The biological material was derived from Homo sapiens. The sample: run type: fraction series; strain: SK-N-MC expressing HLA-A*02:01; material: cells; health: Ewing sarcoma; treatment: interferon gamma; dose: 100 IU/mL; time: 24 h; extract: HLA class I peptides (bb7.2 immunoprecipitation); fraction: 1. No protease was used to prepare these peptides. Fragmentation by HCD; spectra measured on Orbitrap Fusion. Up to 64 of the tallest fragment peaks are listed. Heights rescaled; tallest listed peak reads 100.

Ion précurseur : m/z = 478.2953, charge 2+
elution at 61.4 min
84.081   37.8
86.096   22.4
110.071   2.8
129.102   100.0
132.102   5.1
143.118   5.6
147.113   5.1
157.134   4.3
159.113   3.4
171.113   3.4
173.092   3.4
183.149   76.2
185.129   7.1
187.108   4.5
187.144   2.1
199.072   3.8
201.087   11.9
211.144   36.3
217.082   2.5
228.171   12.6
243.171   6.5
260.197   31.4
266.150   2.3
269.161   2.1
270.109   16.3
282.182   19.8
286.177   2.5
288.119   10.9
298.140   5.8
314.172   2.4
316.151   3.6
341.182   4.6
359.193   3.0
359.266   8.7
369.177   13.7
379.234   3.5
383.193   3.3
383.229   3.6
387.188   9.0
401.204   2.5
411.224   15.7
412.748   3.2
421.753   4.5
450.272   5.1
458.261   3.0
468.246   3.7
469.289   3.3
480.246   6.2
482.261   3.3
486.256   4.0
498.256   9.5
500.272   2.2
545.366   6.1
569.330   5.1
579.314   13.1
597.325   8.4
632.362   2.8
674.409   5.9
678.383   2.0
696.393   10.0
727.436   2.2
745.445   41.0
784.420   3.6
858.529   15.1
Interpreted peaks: 84.081 = Imm-K-NH3 | 86.096 = Imm-L/I | 132.102 = y1 | 157.134 = internal LA-CO | 159.113 = internal SV-CO | 173.092 = internal AE-CO | 183.149 = a2 | 185.129 = internal LA | 187.108 = internal SV | 199.072 = internal ES-H2O | 201.087 = internal AE | 211.144 = b2 | 217.082 = internal ES | 228.171 = internal VK | 243.171 = y2-NH3 | 260.197 = y2 | 270.109 = internal AES-H2O | 282.182 = b3 | 286.177 = internal SVV | 288.119 = internal AES | 298.140 = internal ESV-H2O | 314.172 = internal LAE | 316.151 = internal ESV | 359.266 = y3 | 383.229 = a4 | 387.188 = internal AESV | 401.204 = internal LAES | 411.224 = b4 | 412.748 = b8(2+) | 469.289 = precursor-H2O(2+) | 480.246 = b5-H2O | 498.256 = b5 | 545.366 = y5 | 569.330 = a6 | 579.314 = b6-H2O | 597.325 = b6 | 674.409 = y6 | 678.383 = b7-H2O | 696.393 = b7 | 727.436 = y7-H2O | 745.445 = y7 | 858.529 = y8
Candidate: PLAESVVKL [99%]
Modifications: none | Precursor error: +1.1 ppm | Intensity explained: 73% | Backbone bonds with an ion: 8 of 8 | Source protein: Thymidine kinase, cytosolic (TK1, P04183) | Taxon: Homo sapiens | Observed mass: 954.576 Da